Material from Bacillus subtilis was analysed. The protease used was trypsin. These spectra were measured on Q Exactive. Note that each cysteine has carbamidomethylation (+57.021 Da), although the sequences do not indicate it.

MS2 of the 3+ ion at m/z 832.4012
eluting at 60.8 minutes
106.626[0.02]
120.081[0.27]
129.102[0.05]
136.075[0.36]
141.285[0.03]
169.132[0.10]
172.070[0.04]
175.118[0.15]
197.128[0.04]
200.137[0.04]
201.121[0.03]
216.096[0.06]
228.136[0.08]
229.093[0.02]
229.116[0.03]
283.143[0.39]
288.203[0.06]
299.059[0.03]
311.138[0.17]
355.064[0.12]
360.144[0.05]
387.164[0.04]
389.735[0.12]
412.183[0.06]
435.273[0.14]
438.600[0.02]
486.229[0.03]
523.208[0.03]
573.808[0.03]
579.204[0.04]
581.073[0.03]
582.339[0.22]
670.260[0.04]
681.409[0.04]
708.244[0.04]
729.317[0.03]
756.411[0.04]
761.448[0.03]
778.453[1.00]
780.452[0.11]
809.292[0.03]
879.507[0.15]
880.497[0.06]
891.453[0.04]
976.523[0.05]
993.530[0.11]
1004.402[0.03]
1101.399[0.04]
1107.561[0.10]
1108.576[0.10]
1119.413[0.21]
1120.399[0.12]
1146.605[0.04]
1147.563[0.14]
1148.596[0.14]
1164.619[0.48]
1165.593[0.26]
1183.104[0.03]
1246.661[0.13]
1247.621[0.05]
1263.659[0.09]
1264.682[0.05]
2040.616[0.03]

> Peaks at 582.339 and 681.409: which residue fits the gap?
The gap equals 99.070 and corresponds to valine (V), which has a residue mass of 99.068.

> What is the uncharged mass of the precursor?
2494.182 Da, the result of (m/z minus 1.00728) times 3.

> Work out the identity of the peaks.
ion	m/z
y1	175.12
y2	288.20
y3	435.27
y4	582.34
y5	681.41
y6	778.45
y6++	389.74
y7	879.51
y10	1164.62
b2	311.14
b3	412.18
b5	670.26
b8	1004.40
b9	1119.41
y6-NH3	761.45
y8-NH3	976.52
y10-H2O	1146.61
y10-H2O++	573.81
y11-NH3	1246.66
b9-H2O	1101.40
a2	283.14
PV-CO internal	169.13
GN internal	172.07
PV internal	197.13
NT internal	216.10
NN internal	229.09
DI internal	229.12
GNNT internal	387.16
imm. F	120.08
imm. Y	136.08

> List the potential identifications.
FYTEEGNYDIVGNNTPVFFIR (confidence 0.99)

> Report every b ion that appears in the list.
b2, b3, b5, b8 and b9.